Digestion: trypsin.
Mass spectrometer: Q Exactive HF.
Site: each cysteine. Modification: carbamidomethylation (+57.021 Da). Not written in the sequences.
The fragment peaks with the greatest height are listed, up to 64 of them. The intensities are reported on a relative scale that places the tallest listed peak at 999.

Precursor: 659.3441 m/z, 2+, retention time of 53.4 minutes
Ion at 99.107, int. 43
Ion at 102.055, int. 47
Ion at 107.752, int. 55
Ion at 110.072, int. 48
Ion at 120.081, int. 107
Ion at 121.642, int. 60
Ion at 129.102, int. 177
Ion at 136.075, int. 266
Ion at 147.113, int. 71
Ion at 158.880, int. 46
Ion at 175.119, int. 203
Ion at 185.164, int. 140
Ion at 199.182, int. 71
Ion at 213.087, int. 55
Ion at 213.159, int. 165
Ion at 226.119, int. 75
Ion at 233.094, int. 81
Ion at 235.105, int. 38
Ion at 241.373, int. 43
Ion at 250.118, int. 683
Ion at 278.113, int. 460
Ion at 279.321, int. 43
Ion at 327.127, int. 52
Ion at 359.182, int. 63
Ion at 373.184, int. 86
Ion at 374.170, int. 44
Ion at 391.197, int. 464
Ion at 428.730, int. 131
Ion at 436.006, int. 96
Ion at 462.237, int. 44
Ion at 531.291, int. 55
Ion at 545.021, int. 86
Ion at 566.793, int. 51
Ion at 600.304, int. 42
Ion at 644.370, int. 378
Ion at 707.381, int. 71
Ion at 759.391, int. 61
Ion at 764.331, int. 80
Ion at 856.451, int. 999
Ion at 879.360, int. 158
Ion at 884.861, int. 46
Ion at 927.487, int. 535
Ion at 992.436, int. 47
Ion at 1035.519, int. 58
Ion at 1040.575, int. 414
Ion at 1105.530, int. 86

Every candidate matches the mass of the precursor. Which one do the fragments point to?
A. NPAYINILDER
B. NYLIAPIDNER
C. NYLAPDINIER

Choice C (NYLAPDINIER). Count of matched b and y ions: 2 for A, 5 for B and 11 for C.

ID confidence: 99%
Interpreted peaks: y1 (175.12), y4 (531.29), y5 (644.37), y6 (759.39), y7 (856.45), y7²⁺ (428.73), y8 (927.49), y9 (1040.58), b2 (278.11), b3 (391.20), b4 (462.24), b3-H2O (373.18), b3-NH3 (374.17), a2 (250.12), internal PD (213.09), imm(E) (102.06), imm(Y) (136.08)